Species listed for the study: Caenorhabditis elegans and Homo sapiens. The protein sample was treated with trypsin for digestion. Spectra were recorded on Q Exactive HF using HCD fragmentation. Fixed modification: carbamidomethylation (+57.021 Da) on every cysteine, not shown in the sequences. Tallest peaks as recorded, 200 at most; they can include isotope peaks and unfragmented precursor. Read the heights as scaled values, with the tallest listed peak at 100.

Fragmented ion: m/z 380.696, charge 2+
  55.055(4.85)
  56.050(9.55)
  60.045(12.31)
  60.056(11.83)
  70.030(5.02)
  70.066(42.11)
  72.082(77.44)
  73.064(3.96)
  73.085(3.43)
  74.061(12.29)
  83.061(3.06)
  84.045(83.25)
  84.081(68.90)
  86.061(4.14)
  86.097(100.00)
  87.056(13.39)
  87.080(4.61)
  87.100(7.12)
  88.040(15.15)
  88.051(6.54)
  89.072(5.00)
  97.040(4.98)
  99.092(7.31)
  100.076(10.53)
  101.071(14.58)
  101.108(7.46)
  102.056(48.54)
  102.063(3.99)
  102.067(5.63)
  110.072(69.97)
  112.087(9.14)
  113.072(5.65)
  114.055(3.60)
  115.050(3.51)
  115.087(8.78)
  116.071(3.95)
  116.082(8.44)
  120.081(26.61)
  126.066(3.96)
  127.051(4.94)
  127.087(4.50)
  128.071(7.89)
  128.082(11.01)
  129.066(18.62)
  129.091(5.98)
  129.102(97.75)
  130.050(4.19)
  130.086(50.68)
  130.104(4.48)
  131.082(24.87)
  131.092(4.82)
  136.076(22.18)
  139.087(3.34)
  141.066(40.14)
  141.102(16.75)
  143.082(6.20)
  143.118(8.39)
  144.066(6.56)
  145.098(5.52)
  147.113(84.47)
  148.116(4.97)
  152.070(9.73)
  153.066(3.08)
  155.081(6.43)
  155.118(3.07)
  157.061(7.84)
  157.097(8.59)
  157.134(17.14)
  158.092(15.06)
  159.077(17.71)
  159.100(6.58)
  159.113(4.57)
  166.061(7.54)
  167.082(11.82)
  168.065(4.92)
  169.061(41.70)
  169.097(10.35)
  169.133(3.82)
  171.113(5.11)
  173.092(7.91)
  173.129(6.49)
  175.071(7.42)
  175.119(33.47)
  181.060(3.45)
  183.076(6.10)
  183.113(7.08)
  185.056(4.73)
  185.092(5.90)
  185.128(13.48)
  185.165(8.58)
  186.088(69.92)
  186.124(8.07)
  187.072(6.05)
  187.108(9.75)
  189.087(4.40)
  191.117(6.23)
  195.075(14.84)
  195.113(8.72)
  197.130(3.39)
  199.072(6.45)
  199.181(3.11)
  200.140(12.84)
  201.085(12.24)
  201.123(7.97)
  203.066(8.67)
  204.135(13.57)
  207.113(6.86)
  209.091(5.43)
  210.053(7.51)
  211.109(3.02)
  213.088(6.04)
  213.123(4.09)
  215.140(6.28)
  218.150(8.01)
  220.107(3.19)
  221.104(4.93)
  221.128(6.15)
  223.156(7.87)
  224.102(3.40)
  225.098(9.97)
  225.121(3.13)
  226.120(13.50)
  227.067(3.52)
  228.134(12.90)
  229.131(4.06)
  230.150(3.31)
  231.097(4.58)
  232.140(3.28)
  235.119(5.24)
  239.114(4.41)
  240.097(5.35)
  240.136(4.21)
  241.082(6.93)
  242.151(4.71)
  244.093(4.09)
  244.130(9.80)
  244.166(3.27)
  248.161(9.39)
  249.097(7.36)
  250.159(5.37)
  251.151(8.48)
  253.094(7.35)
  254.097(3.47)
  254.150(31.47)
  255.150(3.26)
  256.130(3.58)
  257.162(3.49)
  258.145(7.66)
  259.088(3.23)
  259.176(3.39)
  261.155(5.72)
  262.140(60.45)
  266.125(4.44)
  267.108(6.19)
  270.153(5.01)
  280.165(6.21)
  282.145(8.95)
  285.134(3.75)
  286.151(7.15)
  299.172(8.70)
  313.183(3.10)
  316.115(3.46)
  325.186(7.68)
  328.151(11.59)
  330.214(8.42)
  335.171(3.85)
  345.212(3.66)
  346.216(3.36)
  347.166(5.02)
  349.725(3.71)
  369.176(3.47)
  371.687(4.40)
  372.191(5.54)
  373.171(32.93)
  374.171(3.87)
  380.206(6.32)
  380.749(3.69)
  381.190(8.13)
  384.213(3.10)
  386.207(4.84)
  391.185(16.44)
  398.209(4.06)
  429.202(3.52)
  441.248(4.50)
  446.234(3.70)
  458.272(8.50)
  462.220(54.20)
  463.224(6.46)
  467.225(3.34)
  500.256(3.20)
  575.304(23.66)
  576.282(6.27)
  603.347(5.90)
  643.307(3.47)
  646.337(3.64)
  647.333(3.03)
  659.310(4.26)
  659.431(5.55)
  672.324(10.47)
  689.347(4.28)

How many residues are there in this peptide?
Number of residues: 7.

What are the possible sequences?
ANIAEDK
Certainty: secure, 98%

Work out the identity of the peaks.
84.045 [E-H2O immonium], 84.081 [K-NH3 immonium], 86.097 [L/I immonium], 87.056 [N immonium], 87.100 [L/I immonium 13C], 88.040 [D immonium], 101.108 [K immonium], 102.056 [E immonium], 129.102 [y1-H2O], 130.086 [y1-NH3], 130.104 [y1-H2O 13C], 147.113 [y1], 148.116 [y1 13C], 158.092 [a2], 169.061 [b2-NH3], 186.088 [b2], 244.130 [y2-H2O], 262.140 [y2], 282.145 [b3-NH3], 299.172 [b3], 316.115 [int. AED], 371.687 [parent-H2O++], 373.171 [y3-H2O], 374.171 [y3-H2O 13C], 391.185 [y3], 462.220 [y4], 463.224 [y4 13C], 575.304 [y5], 672.324 [y6-NH3], 689.347 [y6]

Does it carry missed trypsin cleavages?
Missed sites: 0.

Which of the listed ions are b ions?
b2 and b3.